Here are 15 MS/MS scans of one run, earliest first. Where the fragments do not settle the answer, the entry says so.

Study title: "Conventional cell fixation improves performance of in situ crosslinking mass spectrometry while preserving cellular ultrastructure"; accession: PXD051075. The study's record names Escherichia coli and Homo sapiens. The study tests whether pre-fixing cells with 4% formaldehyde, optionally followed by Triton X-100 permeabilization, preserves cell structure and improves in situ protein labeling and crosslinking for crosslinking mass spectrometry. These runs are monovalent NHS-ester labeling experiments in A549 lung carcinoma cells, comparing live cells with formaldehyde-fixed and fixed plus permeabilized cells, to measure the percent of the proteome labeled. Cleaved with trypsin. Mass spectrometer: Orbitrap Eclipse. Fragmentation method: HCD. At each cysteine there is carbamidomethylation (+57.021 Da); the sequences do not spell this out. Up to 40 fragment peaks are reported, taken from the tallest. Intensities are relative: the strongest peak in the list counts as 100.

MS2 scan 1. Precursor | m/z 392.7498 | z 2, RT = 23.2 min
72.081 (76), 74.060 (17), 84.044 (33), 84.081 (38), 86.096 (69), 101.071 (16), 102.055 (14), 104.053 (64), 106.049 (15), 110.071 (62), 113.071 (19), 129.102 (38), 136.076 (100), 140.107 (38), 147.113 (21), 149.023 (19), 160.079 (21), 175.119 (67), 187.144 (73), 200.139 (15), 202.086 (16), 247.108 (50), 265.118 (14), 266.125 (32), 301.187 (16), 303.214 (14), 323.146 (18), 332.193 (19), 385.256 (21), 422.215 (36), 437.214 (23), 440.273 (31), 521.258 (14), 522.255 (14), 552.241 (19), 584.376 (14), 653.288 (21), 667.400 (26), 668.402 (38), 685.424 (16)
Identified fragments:
- imm(V), 72.081
- imm(T), 74.060
- imm(K-NH3), 84.081
- y1-H2O, 129.102
- y1, 147.113
- y3, 301.187
- y5, 584.376
- y6-NH3, 668.402
- y6, 685.424
Proposed sequence: VTVK[Propionyl]GPK
Probability: 40%

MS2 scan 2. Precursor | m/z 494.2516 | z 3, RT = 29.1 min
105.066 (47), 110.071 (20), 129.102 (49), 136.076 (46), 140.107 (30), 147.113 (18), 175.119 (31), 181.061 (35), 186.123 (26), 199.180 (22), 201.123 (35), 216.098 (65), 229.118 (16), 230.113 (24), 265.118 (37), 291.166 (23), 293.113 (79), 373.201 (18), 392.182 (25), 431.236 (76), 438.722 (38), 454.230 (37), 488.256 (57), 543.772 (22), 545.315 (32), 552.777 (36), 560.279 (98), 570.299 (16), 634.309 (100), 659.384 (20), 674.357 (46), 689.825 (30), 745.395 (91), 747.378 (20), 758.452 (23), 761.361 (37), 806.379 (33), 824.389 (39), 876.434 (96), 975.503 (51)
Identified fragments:
- y1-H2O, 129.102
- imm(Y), 136.076
- y1, 147.113
- y2-H2O, 186.123
- y3, 291.166
- y4, 454.230
- precursor-H2O^3+, 488.256
- b4, 570.299
Proposed sequence: K[Propionyl]RDNTNEIYSGK
Probability: 35%

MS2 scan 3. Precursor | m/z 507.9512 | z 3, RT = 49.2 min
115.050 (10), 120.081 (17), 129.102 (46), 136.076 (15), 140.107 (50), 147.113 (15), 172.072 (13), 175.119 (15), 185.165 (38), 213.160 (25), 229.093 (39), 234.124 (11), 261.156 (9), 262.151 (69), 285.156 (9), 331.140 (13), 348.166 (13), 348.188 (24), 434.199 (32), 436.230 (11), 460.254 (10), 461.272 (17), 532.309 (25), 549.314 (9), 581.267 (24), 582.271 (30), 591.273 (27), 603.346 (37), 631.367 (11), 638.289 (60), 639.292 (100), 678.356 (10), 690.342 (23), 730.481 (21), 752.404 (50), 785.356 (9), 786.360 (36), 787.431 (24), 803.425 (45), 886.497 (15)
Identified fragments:
- y1-H2O, 129.102
- y1, 147.113
- y2, 261.156
- y3, 348.188
- b3, 436.230
- b7^2+, 460.254
- y4, 461.272
- y5, 532.309
- b4, 549.314
- y6, 603.346
- b5, 678.356
Proposed sequence: K[Propionyl]NHLEGK[Propionyl]AAISNK
Probability: 75%
Alternatives: [Propionyl]-KNHLEGK[Propionyl]AAISNK - 10%

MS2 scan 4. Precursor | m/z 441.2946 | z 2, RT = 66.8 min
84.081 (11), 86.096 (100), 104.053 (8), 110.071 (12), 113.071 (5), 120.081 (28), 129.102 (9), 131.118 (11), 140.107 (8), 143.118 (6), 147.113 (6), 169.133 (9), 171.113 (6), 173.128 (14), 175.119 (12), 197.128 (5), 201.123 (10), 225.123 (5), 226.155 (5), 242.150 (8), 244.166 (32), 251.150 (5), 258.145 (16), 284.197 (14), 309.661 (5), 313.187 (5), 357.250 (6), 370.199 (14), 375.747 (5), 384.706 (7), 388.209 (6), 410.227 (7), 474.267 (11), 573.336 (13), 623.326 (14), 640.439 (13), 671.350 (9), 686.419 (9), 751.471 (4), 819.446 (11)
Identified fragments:
- imm(K-NH3), 84.081
- imm(L/I), 86.096
- y1-H2O, 129.102
- y1, 147.113
- b2-NH3, 225.123
- y2-H2O, 226.155
- b2, 242.150
- y2, 244.166
- y3, 357.250
- y5, 640.439
Proposed sequence: QIK[Propionyl]VIPK
Probability: 90%

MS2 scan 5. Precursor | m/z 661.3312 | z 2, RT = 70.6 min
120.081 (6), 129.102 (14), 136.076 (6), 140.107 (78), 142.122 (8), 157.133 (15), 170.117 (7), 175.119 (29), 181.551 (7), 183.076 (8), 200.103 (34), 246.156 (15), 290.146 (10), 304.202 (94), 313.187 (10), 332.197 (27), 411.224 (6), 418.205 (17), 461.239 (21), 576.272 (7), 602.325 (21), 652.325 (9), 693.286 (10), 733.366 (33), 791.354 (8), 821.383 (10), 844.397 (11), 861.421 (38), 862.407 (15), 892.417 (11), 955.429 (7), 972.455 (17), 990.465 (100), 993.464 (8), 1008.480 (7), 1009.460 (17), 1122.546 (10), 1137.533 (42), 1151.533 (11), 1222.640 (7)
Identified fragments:
- imm(F), 120.081
- a1, 157.133
- y1, 175.119
- y2, 290.146
- a2, 304.202
- int K[Propionyl]Q, 313.187
- b2, 332.197
- y3, 418.205
- b3, 461.239
- y4, 602.325
- precursor-H2O^2+, 652.325
- y5, 733.366
- y6-NH3, 844.397
- y6, 861.421
- y7-H2O, 972.455
- y7, 990.465
- y8, 1137.533
Proposed sequence: K[Propionyl]FEQMK[Propionyl]QDR
Probability: 90%

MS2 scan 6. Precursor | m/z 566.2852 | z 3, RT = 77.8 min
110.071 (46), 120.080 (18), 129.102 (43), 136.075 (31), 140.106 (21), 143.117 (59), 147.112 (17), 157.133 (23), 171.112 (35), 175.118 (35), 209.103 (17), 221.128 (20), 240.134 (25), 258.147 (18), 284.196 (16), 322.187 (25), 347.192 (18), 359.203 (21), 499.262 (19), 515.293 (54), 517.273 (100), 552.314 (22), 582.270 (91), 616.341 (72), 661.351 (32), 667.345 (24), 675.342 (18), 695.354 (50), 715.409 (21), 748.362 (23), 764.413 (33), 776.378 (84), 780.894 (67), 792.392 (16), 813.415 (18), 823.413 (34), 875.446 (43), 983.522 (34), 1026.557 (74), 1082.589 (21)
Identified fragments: none made
Proposed sequence: none found

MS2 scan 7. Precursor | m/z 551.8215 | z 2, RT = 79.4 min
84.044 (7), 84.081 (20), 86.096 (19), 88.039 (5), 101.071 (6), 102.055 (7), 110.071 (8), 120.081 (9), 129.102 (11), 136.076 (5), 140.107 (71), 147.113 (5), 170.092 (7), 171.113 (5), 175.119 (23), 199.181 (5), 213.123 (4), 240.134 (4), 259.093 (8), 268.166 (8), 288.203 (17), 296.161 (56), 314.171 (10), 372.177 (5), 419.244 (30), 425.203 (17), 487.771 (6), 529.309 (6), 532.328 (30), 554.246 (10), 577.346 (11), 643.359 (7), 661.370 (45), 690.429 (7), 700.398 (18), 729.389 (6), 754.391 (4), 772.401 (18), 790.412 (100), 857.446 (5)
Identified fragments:
- imm(Q-NH3), 84.044
- imm(L/I), 86.096
- imm(Q), 101.071
- imm(F), 120.081
- b2, 171.113
- y1, 175.119
- y4, 577.346
- y5, 690.429
Proposed sequence: LGNQLAK[Propionyl]FR
Probability: 40%

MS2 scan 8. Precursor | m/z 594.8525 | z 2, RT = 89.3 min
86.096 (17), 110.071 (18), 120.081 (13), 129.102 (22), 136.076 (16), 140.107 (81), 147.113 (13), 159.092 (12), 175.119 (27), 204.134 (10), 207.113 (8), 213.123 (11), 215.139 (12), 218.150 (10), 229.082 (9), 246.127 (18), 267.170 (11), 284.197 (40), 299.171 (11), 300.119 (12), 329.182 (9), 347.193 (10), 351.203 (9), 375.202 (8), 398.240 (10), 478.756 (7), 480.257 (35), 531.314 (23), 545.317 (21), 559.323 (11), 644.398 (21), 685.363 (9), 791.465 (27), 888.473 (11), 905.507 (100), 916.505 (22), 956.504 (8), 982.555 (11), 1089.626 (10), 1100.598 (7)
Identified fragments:
- imm(L/I), 86.096
- imm(F), 120.081
- y1-H2O, 129.102
- y1, 147.113
- y2, 218.150
- b2-NH3, 267.170
- b2, 284.197
- int K[Propionyl]N, 299.171
- y3-H2O, 329.182
- y3, 347.193
- int NFL, 375.202
- b3, 398.240
- y4, 531.314
- int K[Propionyl]NFL, 559.323
- y5, 644.398
- y6, 791.465
- y7, 905.507
- y8, 1089.626
Proposed sequence: VK[Propionyl]NFLK[Propionyl]EAK
Probability: 90%

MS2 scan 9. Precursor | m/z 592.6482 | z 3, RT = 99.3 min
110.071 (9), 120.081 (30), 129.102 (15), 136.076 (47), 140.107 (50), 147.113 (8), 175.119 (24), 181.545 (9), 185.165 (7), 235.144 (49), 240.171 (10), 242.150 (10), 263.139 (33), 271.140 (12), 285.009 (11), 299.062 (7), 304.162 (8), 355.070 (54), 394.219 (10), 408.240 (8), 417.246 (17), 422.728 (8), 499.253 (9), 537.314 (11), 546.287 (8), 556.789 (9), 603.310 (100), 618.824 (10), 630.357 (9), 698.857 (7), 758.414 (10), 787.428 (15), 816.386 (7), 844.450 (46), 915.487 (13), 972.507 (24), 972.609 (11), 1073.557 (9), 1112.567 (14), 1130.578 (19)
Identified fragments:
- imm(Y), 136.076
- y1, 175.119
- a2, 235.144
- int GK[Propionyl], 242.150
- b2, 263.139
- int VGN, 271.140
- y2, 304.162
- y6^2+, 394.219
- y3, 417.246
- y7^2+, 422.728
- y4, 546.287
- y11-H2O^2+, 556.789
- y5, 603.310
- y14-H2O^2+, 698.857
- y6, 787.428
- y7, 844.450
- y8, 915.487
- y9, 972.507
- y10, 1073.557
- y11-H2O, 1112.567
- y11, 1130.578
Proposed sequence: VYVGNLGTGAGK[Propionyl]GELER
Probability: 90%

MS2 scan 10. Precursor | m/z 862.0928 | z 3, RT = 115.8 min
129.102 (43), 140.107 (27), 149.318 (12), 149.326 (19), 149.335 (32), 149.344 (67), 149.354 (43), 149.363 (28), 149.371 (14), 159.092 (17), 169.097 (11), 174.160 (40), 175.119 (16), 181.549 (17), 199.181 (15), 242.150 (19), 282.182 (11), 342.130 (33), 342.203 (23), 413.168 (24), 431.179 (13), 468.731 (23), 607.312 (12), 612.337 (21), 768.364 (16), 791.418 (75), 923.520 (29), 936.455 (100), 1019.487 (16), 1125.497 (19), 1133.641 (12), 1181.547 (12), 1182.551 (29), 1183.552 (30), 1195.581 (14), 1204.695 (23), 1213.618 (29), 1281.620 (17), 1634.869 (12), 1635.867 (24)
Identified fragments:
- imm(W), 159.092
- y1, 175.119
- b3, 242.150
- y10^2+, 468.731
- y8, 768.364
- y10, 936.455
Proposed sequence: AAVMVYDDANK[Propionyl]KWVPAGGSTGFSR as its M+1 isotope
Probability: 20%
Alternatives: AAVMVYDDANKK[Propionyl]WVPAGGSTGFSR as its M+1 isotope - 15%

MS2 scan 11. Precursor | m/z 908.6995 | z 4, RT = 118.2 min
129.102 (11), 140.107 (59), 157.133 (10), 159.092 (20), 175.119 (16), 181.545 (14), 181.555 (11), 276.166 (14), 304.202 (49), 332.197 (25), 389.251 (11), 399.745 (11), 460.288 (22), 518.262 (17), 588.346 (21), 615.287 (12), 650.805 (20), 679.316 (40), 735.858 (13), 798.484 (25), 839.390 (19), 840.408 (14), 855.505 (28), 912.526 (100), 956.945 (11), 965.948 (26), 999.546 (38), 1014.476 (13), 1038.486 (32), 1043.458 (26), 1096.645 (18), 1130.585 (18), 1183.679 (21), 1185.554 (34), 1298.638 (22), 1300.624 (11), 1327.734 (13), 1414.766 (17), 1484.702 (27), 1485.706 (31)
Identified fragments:
- imm(W), 159.092
- y1, 175.119
- y2, 276.166
- y3, 389.251
- y7^2+, 399.745
- y4, 460.288
- y5, 588.346
- b10^2+, 615.287
- b11^2+, 650.805
- b12^2+, 679.316
- b13^2+, 735.858
- y7, 798.484
- y8, 855.505
- y9, 912.526
- b17-H2O^2+, 956.945
- b17^2+, 965.948
- b8, 1014.476
- y10, 1096.645
- y11, 1183.679
- y13, 1327.734
- y14, 1414.766
Proposed sequence: RVEHNQSYSQAGITETEWTSGSSK[Propionyl]GGPLQALTR
Probability: 90%

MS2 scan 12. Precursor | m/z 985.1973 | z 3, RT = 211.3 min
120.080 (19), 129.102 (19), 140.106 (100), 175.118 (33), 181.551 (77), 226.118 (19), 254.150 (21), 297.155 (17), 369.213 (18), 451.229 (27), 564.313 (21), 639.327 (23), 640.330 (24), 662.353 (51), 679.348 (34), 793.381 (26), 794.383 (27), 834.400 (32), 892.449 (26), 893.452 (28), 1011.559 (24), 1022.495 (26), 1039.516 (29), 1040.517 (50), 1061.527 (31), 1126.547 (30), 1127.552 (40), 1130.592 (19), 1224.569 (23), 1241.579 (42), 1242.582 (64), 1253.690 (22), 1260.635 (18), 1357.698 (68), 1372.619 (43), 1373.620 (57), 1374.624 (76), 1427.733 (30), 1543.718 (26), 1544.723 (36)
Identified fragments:
- y1-H2O, 129.102
- y6, 662.353
- y8, 834.400
- b9, 1011.559
- y10, 1061.527
- b11, 1253.690
Proposed sequence: LIGVANQK[Propionyl]MIELLADNINLGDPSSMLK
Probability: 35%

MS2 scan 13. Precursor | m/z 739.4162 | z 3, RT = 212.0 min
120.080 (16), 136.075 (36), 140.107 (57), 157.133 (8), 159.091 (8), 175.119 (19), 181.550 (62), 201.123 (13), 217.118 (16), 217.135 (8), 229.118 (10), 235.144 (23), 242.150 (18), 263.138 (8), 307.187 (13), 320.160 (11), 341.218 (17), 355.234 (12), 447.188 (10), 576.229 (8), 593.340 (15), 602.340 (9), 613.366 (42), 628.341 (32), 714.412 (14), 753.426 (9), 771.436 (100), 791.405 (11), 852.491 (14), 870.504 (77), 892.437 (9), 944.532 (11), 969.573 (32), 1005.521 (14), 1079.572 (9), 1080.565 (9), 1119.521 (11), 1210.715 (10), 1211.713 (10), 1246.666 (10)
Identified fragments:
- imm(Y), 136.075
- imm(W), 159.091
- y1, 175.119
- int EV-CO, 201.123
- int EV, 229.118
- a2, 235.144
- int GK[Propionyl], 242.150
- b2, 263.138
- y5^2+, 307.187
- b3, 320.160
- int GK[Propionyl]V, 341.218
- int LGK[Propionyl], 355.234
- y5, 613.366
- y6, 714.412
- y7-H2O, 753.426
- y7, 771.436
- y8-H2O, 852.491
- y8, 870.504
- b8, 892.437
- y9, 969.573
- b9, 1005.521
- y11, 1210.715
- y11 isotope, 1211.713
- b11, 1246.666
Proposed sequence: VYGALMWALGK[Propionyl]VVGTPEVLR as its M+1 isotope
Probability: 90%

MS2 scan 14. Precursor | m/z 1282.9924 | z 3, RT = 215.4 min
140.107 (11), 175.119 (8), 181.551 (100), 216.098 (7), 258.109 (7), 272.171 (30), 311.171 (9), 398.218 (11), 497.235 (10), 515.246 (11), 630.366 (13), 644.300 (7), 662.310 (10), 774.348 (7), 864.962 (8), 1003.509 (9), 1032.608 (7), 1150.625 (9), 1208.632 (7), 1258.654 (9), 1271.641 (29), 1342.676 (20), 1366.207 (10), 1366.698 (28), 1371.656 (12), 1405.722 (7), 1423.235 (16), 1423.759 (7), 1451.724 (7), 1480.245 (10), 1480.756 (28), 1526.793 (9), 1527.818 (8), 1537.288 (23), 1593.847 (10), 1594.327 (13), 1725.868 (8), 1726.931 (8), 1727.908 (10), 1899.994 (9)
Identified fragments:
- int GSA, 216.098
- int AAD, 258.109
- b4-H2O, 311.171
- b6-H2O, 497.235
- b6, 515.246
- y5, 630.366
- b7-H2O, 644.300
- b7, 662.310
- b10, 1003.509
- y11, 1271.641
- y12, 1342.676
- y25^2+, 1366.207
- y25^2+ isotope, 1366.698
- y27^2+, 1480.245
- y27^2+ isotope, 1480.756
- y13, 1526.793
- y15, 1726.931
Proposed sequence: LGSAADFLLDISETDLSSLTASIK[Propionyl]APSGRDEPCLLK
Probability: 40%

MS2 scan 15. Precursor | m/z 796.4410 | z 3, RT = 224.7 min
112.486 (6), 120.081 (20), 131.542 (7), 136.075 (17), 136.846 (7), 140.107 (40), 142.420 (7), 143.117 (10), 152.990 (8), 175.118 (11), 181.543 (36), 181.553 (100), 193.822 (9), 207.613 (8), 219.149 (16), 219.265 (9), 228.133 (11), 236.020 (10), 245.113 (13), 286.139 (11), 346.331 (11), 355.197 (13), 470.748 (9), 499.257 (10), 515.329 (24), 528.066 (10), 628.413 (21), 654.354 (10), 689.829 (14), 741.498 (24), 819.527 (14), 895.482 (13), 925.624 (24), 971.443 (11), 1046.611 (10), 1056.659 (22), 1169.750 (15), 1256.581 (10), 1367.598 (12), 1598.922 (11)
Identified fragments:
- imm(F), 120.081
- y1, 175.118
- a2, 219.149
- y4, 515.329
- y5, 628.413
- y6, 741.498
- y7, 925.624
- y8, 1056.659
- y9, 1169.750
Proposed sequence: FVGTDPASDEVVLMK[Propionyl]ILQVLR as its M+1 isotope
Probability: 40%